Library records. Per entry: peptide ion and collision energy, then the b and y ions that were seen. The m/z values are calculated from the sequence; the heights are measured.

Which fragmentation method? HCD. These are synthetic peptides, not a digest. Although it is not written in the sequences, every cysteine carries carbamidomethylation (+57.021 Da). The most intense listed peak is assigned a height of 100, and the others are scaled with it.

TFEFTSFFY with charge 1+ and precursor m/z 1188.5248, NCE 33
182.081: 2 (y1)
249.123: 100 (b2)
329.150: 17 (y2)
378.166: 67 (b3)
476.218: 1 (y3)
525.234: 17 (b4)
563.250: 2 (y4)
626.282: 3 (b5)
713.314: 5 (b6)

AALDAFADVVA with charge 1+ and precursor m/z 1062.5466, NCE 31
143.081: 18 (b2)
189.123: 7 (y2)
256.166: 12 (b3)
371.193: 93 (b4)
442.230: 96 (b5)
589.298: 100 (b6)
660.335: 45 (b7)
775.362: 99 (b8)
874.430: 28 (b9)

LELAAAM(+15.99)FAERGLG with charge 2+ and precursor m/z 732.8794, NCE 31
189.123: 6 (y2)
243.134: 100 (b2)
356.218: 34 (b3)
402.246: 20 (y4)
427.255: 12 (b4)
484.237: 4 (y9++)
498.292: 8 (b5)
531.289: 18 (y5)
569.329: 6 (b6)
602.326: 32 (y6)
610.311: 8 (b11++)
638.821: 5 (b12++)
716.365: 5 (b7)
749.394: 45 (y7)
896.429: 35 (y8)
967.467: 67 (y9)
1038.504: 58 (y10)
1109.541: 53 (y11)
1222.625: 19 (y12)
1276.635: 7 (b12)

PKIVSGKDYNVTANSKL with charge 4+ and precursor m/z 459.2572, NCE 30
132.102: 20 (y1)
226.155: 39 (b2)
260.197: 32 (y2)
266.658: 2 (y5++)
317.182: 10 (y6++)
339.239: 22 (b3)
347.229: 21 (y3)
366.716: 1 (y7++)
368.201: 11 (b10+++)
413.245: 2 (b8++)
434.907: 12 (b12+++)
438.307: 16 (b4)
461.272: 48 (y4)
494.777: 18 (b9++)
525.340: 7 (b5)
532.309: 92 (y5)
551.798: 100 (b10++)
568.309: 7 (b16+++)
582.361: 3 (b6)
601.332: 27 (b11++)
633.357: 66 (y6)
825.483: 3 (b8)
1102.589: 3 (b10)

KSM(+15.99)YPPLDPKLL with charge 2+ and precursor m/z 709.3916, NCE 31
132.102: 1 (y1)
216.134: 1 (b2)
245.186: 6 (y2)
363.170: 3 (b3)
373.281: 7 (y3)
446.779: 1 (y8++)
470.334: 55 (y4)
526.233: 17 (b4)
585.361: 2 (y5)
587.302: 2 (b10++)
623.286: 6 (b5)
643.844: 16 (b11++)
795.497: 4 (y7)
833.423: 14 (b7)
892.550: 21 (y8)
948.450: 100 (b8)
1055.614: 3 (y9)
1173.597: 3 (b10)
1289.681: 2 (y11)

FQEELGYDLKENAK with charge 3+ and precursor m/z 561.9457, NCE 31
147.113: 12 (y1)
218.150: 5 (y2)
276.134: 55 (b2)
295.169: 2 (y5++)
332.193: 9 (y3)
351.711: 19 (y6++)
405.177: 8 (b3)
409.224: 7 (y7++)
461.235: 21 (y4)
490.756: 10 (y8++)
519.267: 56 (y9++)
534.219: 2 (b4)
575.809: 60 (y10++)
589.330: 22 (y5)
640.330: 28 (y11++)
702.414: 21 (y6)
704.325: 1 (b6)
704.851: 100 (y12++)
768.881: 13 (y13++)
817.441: 30 (y7)
980.505: 15 (y8)
1037.526: 42 (y9)
1150.610: 13 (y10)
1279.653: 1 (y11)

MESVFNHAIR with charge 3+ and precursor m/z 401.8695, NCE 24
175.119: 13 (y1)
248.653: 8 (y4++)
261.090: 22 (b2)
288.203: 16 (y2)
305.675: 7 (y5++)
348.122: 2 (b3)
359.240: 19 (y3)
379.209: 46 (y6++)
428.743: 19 (y7++)
472.259: 100 (y8++)
496.299: 22 (y4)
536.780: 51 (y9++)
610.342: 28 (y5)
757.410: 50 (y6)
856.479: 4 (y7)